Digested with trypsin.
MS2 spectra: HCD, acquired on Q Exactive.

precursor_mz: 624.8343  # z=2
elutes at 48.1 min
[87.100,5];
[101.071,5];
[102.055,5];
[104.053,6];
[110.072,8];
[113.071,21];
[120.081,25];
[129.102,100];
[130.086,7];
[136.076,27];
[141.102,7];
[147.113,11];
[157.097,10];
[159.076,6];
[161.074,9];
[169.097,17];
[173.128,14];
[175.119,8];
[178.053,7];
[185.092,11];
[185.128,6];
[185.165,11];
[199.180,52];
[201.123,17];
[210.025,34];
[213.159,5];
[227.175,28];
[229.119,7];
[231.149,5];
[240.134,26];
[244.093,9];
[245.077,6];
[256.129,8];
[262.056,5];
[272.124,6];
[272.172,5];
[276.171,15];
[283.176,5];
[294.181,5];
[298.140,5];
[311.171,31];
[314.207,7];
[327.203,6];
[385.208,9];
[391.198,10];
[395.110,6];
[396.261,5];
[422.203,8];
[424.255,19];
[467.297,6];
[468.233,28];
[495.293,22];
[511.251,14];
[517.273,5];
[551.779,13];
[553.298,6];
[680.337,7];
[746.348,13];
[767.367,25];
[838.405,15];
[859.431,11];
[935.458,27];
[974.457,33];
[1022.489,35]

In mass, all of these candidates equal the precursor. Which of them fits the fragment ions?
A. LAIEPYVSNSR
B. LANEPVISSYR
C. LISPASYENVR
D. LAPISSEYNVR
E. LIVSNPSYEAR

Answer: C
How many b and y ions match? 2 for A, 2 for B, 10 for C, 4 for D and 3 for E.

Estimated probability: 0.99
Annotation:
175.119	y1
517.273	y4
680.337	y5
767.367	y6
838.405	y7
935.458	y8
468.233	y8²⁺
1022.489	y9
227.175	b2
314.207	b3
199.180	a2
256.129	int(SPA)
102.055	imm. E
136.076	imm. Y